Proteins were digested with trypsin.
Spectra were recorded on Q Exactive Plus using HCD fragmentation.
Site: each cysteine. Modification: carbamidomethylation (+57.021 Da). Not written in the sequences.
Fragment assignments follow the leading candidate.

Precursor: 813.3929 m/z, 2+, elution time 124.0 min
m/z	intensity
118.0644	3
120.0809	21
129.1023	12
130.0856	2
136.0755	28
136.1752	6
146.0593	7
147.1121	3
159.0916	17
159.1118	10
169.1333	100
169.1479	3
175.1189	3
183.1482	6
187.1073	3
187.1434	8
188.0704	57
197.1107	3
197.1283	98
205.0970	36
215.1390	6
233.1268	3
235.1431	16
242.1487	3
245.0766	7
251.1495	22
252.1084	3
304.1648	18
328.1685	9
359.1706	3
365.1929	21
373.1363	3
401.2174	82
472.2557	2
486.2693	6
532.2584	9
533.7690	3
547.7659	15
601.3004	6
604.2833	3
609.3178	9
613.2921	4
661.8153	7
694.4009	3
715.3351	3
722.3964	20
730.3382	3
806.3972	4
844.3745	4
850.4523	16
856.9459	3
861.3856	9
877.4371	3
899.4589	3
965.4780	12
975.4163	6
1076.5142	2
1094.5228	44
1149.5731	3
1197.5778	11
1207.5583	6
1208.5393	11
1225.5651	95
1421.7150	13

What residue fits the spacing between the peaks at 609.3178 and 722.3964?
The interval measures 113.0786 and matches leucine or isoleucine (L/I), residue mass 113.0841.

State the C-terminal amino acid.
W, tryptophan.

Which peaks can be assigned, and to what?
- 205.0970: y1 +W
- 304.1648: y2 +V
- 401.2174: y3 +P
- 532.2584: y4 +M
- 251.1495: b2 +LH
- 365.1929: b3 +N
- 609.3178: b5 +PF
- 722.3964: b6 +L
- 850.4523: b7 +Q
- 965.4780: b8 +D
- 1094.5228: b9 +E
- 547.7659: b9^2+
- 1225.5651: b10 +M
- 613.2921: b10^2+
- 661.8153: b11^2+ +P
- 1076.5142: b9-18
- 1207.5583: b10-18
- 1208.5393: b10-17
- 604.2833: b10-18^2+
- 694.4009: a6
- 1197.5778: a10
- 169.1333: int. PV-28
- 197.1283: int. PV
- 242.1487: int. LQ
- 245.0766: int. DE
- 252.1084: int. HN
- 328.1685: int. MPV
- 359.1706: int. NPF
- 373.1363: int. QDE
- 472.2557: int. NPFL
- 486.2693: int. PFLQ
- 601.3004: int. PFLQD
- 730.3382: int. PFLQDE
- 120.0809: immonium F
- 159.0916: immonium W

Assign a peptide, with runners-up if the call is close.
LHNPFLQDEMPVW
Confidence: confident
Also possible: none

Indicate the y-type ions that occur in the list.
y1, y2, y3 and y4.

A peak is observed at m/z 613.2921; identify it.
Peak at m/z 613.2921, assigned b10^2+: the first 10 residues (LHNPFLQDEM), charge 2+.

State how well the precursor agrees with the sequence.
The deviation from the calculated m/z of 813.3927 is +0.3 ppm.

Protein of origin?
Hydroxyacylglutathione hydrolase GloC (gloC, P75849, Escherichia coli), residues 203 to 215.